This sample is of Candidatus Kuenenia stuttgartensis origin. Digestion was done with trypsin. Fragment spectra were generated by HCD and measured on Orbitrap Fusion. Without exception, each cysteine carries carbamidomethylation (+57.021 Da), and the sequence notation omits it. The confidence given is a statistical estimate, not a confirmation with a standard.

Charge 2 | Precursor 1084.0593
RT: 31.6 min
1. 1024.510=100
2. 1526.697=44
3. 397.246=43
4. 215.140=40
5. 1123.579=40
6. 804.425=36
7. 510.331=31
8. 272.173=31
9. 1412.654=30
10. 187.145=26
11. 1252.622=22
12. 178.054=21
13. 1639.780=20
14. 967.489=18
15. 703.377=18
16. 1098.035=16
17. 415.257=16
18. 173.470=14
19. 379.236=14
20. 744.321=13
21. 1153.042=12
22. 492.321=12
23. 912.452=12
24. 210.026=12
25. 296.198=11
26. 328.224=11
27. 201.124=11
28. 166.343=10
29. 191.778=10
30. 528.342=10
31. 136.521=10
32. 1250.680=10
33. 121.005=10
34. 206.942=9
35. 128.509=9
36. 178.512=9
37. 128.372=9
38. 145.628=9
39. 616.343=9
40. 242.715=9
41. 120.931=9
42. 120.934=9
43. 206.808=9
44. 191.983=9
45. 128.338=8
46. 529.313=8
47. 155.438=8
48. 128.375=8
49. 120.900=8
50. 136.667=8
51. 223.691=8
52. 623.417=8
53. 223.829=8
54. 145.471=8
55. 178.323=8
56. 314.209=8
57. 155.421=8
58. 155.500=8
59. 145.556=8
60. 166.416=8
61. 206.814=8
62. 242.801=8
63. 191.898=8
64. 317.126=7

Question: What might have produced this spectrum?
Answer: TIISLLNCEVGYTSSSGLPR - near certain, 99%

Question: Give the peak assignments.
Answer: 1024.51 [y10] | 1526.70 [y14] | 397.25 [b4-18] | 215.14 [b2] | 1123.58 [y11] | 804.43 [y8] | 510.33 [b5-18] | 272.17 [y2] | 1412.65 [y13] | 187.15 [a2] | 1252.62 [y12] | 1639.78 [y15] | 967.49 [y9] | 703.38 [y7] | 415.26 [b4] | 296.20 [internal IIS-18] | 328.22 [b3] | 201.12 [internal IS] | 528.34 [b5] | 616.34 [y6] | 529.31 [y5] | 623.42 [b6-18] | 314.21 [internal IIS]